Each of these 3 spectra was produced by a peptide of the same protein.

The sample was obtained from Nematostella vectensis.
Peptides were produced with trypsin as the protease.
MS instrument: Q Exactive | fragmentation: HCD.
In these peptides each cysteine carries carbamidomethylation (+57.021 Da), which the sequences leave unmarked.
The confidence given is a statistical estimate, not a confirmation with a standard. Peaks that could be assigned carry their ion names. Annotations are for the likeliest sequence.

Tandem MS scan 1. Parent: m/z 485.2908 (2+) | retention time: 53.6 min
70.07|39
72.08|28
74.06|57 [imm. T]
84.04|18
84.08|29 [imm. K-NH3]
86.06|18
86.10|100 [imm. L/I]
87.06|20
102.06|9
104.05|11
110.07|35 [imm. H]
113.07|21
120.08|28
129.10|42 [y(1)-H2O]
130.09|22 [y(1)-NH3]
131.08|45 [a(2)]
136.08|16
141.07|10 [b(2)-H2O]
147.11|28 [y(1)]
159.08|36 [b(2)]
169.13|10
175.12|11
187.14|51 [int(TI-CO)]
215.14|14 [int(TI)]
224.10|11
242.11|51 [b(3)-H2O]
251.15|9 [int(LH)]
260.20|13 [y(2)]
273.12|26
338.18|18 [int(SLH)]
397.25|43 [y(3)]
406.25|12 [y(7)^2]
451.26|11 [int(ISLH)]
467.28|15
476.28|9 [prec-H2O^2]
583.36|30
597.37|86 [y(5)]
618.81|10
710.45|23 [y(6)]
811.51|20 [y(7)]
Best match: GTTISLHLK
Reliability: very high

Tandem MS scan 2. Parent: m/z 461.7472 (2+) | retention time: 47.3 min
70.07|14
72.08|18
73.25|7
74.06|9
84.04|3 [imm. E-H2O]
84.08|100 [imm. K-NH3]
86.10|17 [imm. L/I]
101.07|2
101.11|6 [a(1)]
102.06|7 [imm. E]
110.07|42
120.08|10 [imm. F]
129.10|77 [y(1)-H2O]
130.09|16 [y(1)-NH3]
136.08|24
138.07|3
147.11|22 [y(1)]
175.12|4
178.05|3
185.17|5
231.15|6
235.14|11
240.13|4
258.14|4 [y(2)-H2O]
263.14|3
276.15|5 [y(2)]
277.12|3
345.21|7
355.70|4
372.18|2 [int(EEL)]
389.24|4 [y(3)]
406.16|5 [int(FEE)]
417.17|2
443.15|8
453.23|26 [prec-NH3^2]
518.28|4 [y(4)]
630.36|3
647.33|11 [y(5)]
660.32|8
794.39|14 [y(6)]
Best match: KFEELEK
Reliability: very high

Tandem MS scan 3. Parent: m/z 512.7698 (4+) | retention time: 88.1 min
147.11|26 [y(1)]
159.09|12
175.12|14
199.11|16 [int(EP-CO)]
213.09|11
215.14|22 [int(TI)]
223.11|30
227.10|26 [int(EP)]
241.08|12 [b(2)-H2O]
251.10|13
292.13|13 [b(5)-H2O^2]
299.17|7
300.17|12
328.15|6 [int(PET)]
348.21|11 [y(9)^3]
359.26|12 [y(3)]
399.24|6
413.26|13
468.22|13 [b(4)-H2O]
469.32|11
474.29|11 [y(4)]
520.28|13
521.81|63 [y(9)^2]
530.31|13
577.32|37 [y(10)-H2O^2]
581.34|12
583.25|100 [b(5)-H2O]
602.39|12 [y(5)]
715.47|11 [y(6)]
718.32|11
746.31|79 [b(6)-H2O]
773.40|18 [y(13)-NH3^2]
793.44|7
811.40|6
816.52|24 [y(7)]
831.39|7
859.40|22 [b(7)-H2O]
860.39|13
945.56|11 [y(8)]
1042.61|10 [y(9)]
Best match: EEARDYLEPETIKDLVK
Reliability: very high

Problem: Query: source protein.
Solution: Histidine kinase/HSP90-like ATPase domain-containing protein (NEMVEDRAFT_v1g181671, A7RT97).

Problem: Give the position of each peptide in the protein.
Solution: GTTISLHLK (246-254), EEARDYLEPETIKDLVK (255-271), KFEELEK (624-630).

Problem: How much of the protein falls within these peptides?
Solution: 33 of 847 residues (4%).